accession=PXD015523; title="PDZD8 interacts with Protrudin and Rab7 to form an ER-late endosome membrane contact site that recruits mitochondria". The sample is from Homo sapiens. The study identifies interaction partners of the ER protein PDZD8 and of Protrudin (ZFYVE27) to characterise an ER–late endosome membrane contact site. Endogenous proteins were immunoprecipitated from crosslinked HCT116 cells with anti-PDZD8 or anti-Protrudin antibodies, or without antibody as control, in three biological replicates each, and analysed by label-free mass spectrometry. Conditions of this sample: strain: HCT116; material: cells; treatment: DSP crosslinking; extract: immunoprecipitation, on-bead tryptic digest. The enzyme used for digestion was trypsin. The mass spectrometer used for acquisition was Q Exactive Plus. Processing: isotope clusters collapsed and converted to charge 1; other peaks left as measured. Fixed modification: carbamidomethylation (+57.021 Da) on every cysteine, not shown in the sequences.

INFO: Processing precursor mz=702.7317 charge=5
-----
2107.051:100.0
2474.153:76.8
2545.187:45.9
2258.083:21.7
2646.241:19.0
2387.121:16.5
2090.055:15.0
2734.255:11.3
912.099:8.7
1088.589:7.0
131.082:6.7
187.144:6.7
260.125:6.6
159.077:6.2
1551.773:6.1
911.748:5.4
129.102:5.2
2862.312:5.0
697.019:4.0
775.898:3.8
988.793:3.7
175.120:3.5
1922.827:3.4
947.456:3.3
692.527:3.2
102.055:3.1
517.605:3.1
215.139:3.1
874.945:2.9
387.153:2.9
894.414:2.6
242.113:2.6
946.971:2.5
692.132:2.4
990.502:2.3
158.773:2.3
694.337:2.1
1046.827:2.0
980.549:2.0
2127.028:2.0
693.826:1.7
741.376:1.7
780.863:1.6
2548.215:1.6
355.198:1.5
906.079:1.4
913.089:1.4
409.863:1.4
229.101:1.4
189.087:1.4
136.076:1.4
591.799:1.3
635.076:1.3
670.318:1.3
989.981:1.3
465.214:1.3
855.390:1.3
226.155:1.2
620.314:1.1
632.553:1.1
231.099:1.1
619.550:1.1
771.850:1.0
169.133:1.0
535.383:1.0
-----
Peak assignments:
- 2474.153: y21+
- 2545.187: y22+
- 2258.083: y19+
- 2646.241: y23+
- 2387.121: y20+
- 131.082: a2+
- 187.144: internal-TL-CO
- 260.125: b3+
- 159.077: b2+
- 2862.312: y25+
- 175.120: y1+
- 102.055: Imm-E
- 215.139: internal-TL
- 387.153: internal-QEE
- 242.113: b3-H2O+
- 980.549: y8+
- 2127.028: y18+
- 741.376: y13++
- 355.198: b4-H2O+
- 189.087: internal-ST
- 226.155: internal-PK
- 231.099: internal-TE
ID: SATLSSTESTASEMQEEMKGSVEEPKPEEPKR
Chance of being right: 90%
PTMs: none; Monoisotopic mass: 3508.6185 Da; Mass error: +1.0 ppm; Bond coverage: 12 of 31; Organism: Homo sapiens; Measured neutral mass: 3508.622 Da; Order taken from the database: S1-A2, L4-T7, E8-S9, Q15-K19, G20-E24, P25-K31